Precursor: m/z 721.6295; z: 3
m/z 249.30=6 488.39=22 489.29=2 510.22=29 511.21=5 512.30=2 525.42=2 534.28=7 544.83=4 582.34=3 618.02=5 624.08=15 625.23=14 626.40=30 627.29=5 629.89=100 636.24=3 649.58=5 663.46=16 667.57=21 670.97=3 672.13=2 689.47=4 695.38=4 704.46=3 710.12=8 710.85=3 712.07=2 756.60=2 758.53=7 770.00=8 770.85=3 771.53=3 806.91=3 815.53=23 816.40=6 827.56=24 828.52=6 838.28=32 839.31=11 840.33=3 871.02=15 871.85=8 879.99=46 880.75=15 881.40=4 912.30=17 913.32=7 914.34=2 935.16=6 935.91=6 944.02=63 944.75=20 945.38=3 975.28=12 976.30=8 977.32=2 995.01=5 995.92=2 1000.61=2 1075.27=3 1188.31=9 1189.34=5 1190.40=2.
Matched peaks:
- y4, 510.22
- y7 +NVD, 838.28
- y8 +H, 975.28
- y8^2, 488.39
- y9^2 +L, 544.83
- y10^2 +Y, 626.40
- y12^2 +C(mmts)D, 758.53
- y13^2 +N, 815.53
- y14^2 +E, 879.99
- y15^2 +K, 944.02
- y15^3, 629.89
- y16^2 +L, 1000.61
- y16^3, 667.57
- b4, 534.28
- b7 +NC(mmts)D, 912.30
- b8 +Y, 1075.27
- b9 +L, 1188.31
- b10^2 +H, 663.46
- b12^2 +NV, 770.00
- b13^2 +D, 827.56
- b16^2 +C(mmts)GE, 995.01
- y14-H2O^2, 871.02
- y4 iso1, 511.21
- y7 iso1, 839.31
- b7 iso1, 913.32
- y8 iso1, 976.30
- b9 iso1, 1189.34
Match: YLKENC(mmts)DYLHNVDC(mmts)GER
Chance of being right: 0.99
Alternative assignments: none found
Modifications: methylthio (MMTS) blocking on C6 and methylthio (MMTS) blocking on C14 | Elemental formula: C89H135N25O30S4 | Calculated monoisotopic mass: 2161.8690 Da | Share of listed intensity explained: 74% | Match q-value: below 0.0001 | Source protein: Chitin-binding type-2 domain-containing protein (BEMITA_LOCUS8947, A0A9P0AEP4) | Residues: 70-86 | Protein's organism: Bemisia tabaci | Residues the ladder does not order: C6-D7, N11-V12, C14-E16

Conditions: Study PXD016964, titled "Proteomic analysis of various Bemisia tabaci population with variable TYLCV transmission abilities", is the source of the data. Origin (species): Bemisia tabaci. Sample details: material: whole adult insects; medium: cotton seedlings. The proteins were cleaved with trypsin. Instrument for these spectra: LTQ Orbitrap Velos. MS2 resolution: low (0.5 m/z tolerance).